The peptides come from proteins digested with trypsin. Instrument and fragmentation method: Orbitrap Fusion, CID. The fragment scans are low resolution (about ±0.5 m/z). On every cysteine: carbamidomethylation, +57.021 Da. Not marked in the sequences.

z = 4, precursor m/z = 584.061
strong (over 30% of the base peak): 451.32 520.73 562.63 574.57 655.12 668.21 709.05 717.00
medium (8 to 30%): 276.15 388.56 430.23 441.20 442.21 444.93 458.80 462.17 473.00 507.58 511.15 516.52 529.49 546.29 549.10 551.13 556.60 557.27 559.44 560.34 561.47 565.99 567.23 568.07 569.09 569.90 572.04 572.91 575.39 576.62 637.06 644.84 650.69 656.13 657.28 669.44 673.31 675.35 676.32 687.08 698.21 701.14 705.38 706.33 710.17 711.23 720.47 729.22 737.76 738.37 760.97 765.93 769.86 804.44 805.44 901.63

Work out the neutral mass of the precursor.
2332.215 Da, from (m/z − 1.00728) × 4.

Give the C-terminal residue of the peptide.
The residue is arginine (R).

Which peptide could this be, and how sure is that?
{"ANRVTDFIAGHLHPEYLHSR": 0.99}

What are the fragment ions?
y12++ 709.05
y7++ 451.32
b13++ or y18+++ 717.00
y6 or b7 804.44
y5 675.35
y11++ 673.31
b6 or y5-H2O 657.28
b4 441.20
y10++ 644.84
y7 901.63
y5 isotope 676.32

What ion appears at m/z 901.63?
Identity of m/z 901.63: y7 - the last 7 residues (PEYLHSR), charge 1+.

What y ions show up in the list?
y5, y7, y10, y11 and y12.

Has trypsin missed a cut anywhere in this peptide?
Uncut after R3; total 1.